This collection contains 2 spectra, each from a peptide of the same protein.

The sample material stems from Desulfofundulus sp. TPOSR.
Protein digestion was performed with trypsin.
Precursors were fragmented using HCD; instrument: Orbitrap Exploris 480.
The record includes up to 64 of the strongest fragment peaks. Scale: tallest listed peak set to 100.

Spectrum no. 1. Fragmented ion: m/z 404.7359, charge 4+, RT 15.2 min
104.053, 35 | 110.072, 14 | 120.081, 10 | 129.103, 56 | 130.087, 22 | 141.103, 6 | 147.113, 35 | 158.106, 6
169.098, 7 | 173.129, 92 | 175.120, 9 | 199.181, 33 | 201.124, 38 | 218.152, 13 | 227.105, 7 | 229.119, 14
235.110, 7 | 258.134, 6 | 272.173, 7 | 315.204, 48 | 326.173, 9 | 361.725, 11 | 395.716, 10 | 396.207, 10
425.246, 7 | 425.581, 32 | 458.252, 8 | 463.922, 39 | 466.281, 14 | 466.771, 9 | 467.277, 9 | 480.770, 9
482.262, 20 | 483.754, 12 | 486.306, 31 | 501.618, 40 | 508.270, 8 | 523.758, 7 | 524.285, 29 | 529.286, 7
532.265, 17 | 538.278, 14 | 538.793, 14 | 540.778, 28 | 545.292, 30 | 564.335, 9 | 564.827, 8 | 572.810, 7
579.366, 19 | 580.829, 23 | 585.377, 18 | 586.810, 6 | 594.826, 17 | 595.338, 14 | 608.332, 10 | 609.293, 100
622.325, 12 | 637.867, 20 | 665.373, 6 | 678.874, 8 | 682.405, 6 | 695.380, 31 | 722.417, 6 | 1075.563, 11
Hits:
1. IIDFKRDKDGIPAK (0.99)
Labelled peaks: 147.113 is y1 +K, 218.152 is y2 +A, 315.204 is y3 +P, 158.106 is y3(2+), 564.335 is y10(2+), 637.867 is y11(2+) +F, 425.581 is y11(3+), 695.380 is y12(2+) +D, 463.922 is y12(3+), 501.618 is y13(3+) +I, 594.826 is b10(2+), 129.103 is y1-H2O, 130.087 is y1-NH3, 201.124 is y2-NH3, 199.181 is a2, 120.081 is imm F

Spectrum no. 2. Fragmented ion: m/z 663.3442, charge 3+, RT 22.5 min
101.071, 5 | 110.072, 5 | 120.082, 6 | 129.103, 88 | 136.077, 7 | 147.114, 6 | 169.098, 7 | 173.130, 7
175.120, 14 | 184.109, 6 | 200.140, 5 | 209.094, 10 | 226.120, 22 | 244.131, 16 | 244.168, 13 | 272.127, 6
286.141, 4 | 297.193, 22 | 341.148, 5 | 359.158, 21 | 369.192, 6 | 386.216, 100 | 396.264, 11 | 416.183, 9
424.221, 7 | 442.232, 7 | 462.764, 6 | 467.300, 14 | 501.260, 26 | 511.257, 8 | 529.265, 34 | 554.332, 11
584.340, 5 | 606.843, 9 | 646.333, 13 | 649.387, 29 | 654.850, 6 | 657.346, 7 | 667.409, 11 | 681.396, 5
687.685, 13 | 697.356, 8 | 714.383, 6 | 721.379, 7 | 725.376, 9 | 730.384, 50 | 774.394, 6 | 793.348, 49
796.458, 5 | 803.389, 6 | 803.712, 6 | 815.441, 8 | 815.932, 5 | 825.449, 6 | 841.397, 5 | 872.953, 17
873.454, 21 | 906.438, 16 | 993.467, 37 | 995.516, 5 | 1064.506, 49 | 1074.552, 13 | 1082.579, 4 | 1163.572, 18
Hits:
1. DKDGIPAKVASIEYDPNR (0.99)
Labelled peaks: 175.120 is y1 +R, 386.216 is y3 +PN, 793.348 is y6 +EYD, 906.438 is y7 +I, 993.467 is y8 +S, 1064.506 is y9 +A, 1163.572 is y10 +V, 646.333 is y11(2+) +K, 730.384 is y13(2+) +PA, 815.441 is y15(2+) +GI, 872.953 is y16(2+) +D, 244.131 is b2 +DK, 359.158 is b3 +D, 416.183 is b4 +G, 529.265 is b5 +I, 697.356 is b7 +PA, 825.449 is b8 +K, 462.764 is b9(2+) +V, 1082.579 is b11 +AS, 369.192 is y3-NH3, 721.379 is y13-H2O(2+), 226.120 is b2-H2O, 341.148 is b3-H2O, 511.257 is b5-H2O, 657.346 is parent-H2O(3+), 169.098 is int. PA, 200.140 is int. AK, 286.141 is int. DGI, 297.193 is int. PAK, 396.264 is int. PAKV, 467.300 is int. PAKVA, 554.332 is int. PAKVAS, 136.077 is imm Y, 873.454 is y16(2+) M+1

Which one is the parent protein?
Large ribosomal subunit protein uL2 (rplB, A0A1M6G831, Desulfofundulus thermosubterraneus).

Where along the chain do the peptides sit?
IIDFKRDKDGIPAK (64-77), DKDGIPAKVASIEYDPNR (70-87).

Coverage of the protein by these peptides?
9% coverage, from 24 of 274 residues.